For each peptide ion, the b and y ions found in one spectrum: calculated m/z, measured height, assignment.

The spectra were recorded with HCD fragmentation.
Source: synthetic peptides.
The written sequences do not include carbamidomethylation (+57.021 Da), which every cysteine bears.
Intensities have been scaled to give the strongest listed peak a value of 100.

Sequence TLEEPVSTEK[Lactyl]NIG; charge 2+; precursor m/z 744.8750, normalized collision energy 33
[189.123:20] <y2>
[215.139:100] <b2>
[344.182:50] <b3>
[473.224:33] <b4>
[570.277:16] <b5>
[669.345:20] <b6>
[756.377:14] <b7>
[986.468:16] <b9>

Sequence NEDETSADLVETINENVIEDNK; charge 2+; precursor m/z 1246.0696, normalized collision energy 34
[147.113:24] <y1>
[244.093:100] <b2>
[261.156:55] <y2>
[359.120:56] <b3>
[376.183:33] <y3>
[488.162:35] <b4>
[505.225:42] <y4>
[618.309:80] <y5>
[717.378:22] <y6>
[831.421:32] <y7>
[1074.506:45] <y9>
[1288.638:30] <y11>

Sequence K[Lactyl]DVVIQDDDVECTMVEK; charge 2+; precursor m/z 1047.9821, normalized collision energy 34
[147.113:12] <y1>
[276.155:5] <y2>
[316.150:62] <b2>
[375.224:6] <y3>
[415.219:100] <b3>
[506.264:6] <y4>
[514.287:19] <b4>
[607.312:8] <y5>
[1589.700:22] <b13>

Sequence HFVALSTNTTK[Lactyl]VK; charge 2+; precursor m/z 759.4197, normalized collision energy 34
[147.113:19] <y1>
[246.181:10] <y2>
[285.135:100] <b2>
[384.203:20] <b3>
[446.297:14] <y3>
[455.240:21] <b4>
[547.345:11] <y4>
[568.324:17] <b5>
[648.393:8] <y5>
[655.356:4] <b6>
[762.436:9] <y6>
[863.483:11] <y7>
[950.515:35] <y8>
[971.495:4] <b9>
[1063.599:25] <y9>
[1072.542:4] <b10>
[1134.636:50] <y10>
[1233.705:69] <y11>
[1380.773:20] <y12>